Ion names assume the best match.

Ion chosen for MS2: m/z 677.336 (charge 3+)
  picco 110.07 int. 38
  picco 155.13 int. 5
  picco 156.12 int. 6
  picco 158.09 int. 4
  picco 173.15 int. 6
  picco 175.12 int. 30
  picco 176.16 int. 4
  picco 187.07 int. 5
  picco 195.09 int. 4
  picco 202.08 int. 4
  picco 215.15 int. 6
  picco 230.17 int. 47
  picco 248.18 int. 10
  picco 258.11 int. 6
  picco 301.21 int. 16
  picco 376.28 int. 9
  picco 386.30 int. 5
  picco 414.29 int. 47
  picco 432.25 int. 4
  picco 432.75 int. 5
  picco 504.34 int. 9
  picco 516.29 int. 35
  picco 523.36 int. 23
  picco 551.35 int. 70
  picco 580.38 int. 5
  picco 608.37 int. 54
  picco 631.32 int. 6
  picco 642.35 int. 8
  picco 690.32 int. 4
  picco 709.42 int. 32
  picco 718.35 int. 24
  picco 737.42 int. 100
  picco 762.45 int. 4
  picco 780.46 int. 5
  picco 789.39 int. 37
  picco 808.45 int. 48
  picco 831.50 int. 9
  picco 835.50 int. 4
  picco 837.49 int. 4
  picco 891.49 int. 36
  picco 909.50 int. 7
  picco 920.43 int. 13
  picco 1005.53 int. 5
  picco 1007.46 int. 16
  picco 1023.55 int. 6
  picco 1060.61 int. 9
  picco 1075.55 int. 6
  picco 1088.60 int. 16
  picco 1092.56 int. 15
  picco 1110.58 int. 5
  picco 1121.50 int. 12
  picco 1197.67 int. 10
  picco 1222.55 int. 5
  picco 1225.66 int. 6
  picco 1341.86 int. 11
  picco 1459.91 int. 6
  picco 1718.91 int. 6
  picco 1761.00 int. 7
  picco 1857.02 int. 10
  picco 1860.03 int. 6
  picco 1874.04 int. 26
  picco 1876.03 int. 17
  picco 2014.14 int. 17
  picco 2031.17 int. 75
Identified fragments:
mz,ion
175.12,y1 +R
516.29,y4 +NQV
631.32,y5 +D
718.35,y6 +S
789.39,y7 +A
920.43,y8 +M
1007.46,y9 +S
1121.50,y10 +N
1222.55,y11 +T
301.21,b1 +(tmt)-A
414.29,b2 +L
551.35,b3 +H
608.37,b4 +G
737.42,b5 +E
808.45,b6 +A
909.50,b7 +T
1023.55,b8 +N
1110.58,b9 +S
158.09,y1-17
891.49,b7-18
1005.53,b8-18
1092.56,b9-18
386.30,a2
523.36,a3
580.38,a4
709.42,a5
780.46,a6
187.07,int. GE
195.09,int. HG
202.08,int. NS
258.11,int. GEA
110.07,immonium H
230.17,whole tag
Sequence: (tmt)-ALHGEATNSMASDNQVR
Chance of being right: 99%
Formula: C79[13C]4H137N26[15N]O30S
Theoretical neutral mass: 2028.9850 Da
Intensity explained: 70%
Species: Homo sapiens
Observed mass: 2028.986 Da
Residues the ladder does not order: N14-V16

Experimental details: Organism of origin: Homo sapiens. The sample: strain: iPSC line with NKX2-1 GFP and SFTPC tdTomato reporters; material: iPSC-derived alveolar epithelial type 2 cells; genotype: doxycycline-inducible KRAS G12D in AAVS1; extract: whole proteome; tmt mix: doxycycline vs vehicle. The protein sample was treated with trypsin for digestion. Instrument = Q Exactive HF-X. Note that fragments of known charge are reported as if singly charged.